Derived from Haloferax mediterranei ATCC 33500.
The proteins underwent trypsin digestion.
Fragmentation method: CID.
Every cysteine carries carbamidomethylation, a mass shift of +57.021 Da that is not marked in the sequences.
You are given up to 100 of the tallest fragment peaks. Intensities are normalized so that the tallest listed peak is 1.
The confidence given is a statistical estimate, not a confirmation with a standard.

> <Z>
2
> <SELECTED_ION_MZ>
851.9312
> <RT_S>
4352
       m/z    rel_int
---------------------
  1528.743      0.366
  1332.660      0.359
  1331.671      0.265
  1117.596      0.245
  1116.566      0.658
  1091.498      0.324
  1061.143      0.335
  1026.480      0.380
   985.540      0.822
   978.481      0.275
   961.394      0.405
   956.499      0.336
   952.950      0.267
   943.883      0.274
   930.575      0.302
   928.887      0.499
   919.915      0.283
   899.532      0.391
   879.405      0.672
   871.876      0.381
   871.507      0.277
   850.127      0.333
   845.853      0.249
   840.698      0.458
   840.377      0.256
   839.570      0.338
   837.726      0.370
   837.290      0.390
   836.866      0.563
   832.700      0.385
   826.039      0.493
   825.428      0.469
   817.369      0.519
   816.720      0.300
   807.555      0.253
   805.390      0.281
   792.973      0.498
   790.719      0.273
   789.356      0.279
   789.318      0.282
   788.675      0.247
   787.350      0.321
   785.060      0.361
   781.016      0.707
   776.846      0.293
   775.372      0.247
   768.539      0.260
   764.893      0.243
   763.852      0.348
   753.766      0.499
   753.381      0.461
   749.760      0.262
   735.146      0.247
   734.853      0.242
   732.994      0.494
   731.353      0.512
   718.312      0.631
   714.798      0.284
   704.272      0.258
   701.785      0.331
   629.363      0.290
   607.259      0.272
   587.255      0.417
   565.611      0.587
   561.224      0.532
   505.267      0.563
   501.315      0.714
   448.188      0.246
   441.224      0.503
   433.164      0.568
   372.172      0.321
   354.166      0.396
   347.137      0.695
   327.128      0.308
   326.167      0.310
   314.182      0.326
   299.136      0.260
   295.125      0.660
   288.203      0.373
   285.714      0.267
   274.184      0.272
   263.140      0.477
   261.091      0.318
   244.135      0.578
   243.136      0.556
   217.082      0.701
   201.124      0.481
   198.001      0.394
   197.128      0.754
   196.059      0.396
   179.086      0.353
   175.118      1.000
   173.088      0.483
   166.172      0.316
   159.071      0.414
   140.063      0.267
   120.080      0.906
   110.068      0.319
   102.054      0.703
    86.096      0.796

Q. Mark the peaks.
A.
y1: 175.118
y2: 274.184
y4: 501.315
y5: 629.363
y7: 871.507
y8: 985.540
y9: 1116.566
y11: 1331.671
b2: 243.136
b3: 372.172
b6: 718.312
b8: 961.394
b13: 1528.743
b3-H2O: 354.166
a1: 102.054
SQM internal: 347.137
immonium L/I: 86.096

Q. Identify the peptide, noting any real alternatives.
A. ELESQMNEIQNIVR
How sure: very high, 99%

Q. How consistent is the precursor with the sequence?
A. The theoretical value, m/z 851.9251, yields a relative error of +7.2 ppm.

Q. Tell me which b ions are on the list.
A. b2, b3, b6, b8 and b13.